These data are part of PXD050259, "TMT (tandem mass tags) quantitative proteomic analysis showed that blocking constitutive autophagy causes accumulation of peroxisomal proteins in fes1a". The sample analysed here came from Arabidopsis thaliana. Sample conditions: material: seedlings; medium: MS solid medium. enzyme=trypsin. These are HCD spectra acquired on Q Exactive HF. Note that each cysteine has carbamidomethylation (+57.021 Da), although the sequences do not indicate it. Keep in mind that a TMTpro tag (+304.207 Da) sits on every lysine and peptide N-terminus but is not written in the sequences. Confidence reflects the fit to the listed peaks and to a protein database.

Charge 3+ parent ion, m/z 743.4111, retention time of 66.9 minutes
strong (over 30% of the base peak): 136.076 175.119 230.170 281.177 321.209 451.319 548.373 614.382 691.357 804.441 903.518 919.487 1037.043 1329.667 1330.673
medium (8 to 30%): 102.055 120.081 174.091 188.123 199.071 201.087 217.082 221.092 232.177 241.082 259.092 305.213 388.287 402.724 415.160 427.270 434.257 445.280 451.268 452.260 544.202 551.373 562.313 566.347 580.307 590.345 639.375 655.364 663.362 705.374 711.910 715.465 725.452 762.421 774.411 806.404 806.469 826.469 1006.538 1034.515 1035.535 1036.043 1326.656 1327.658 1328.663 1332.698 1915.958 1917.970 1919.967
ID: GIDDGKDLPEEYLR
Estimated confidence: probable, 90%
Close rivals: nothing close
Calculated mass: 2227.1982 Da
Precursor error: +6.0 ppm
Bonds covered: 8 of 13
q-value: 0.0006
Order not fixed by the main ion series: G1-D3, G5-K6, P9-E10, Y12-L13
Peaks accounted for: 102.055 -> imm(E), 136.076 -> imm(Y), 175.119 -> y(1), 305.213 -> tag ion, 451.268 -> y(3), 580.307 -> y(4), 590.345 -> b(3), 655.364 -> b(7)^2, 705.374 -> b(4), 711.910 -> b(8)^2, 762.421 -> y(10)^2, 806.404 -> y(6), 919.487 -> y(7), 1034.515 -> y(8)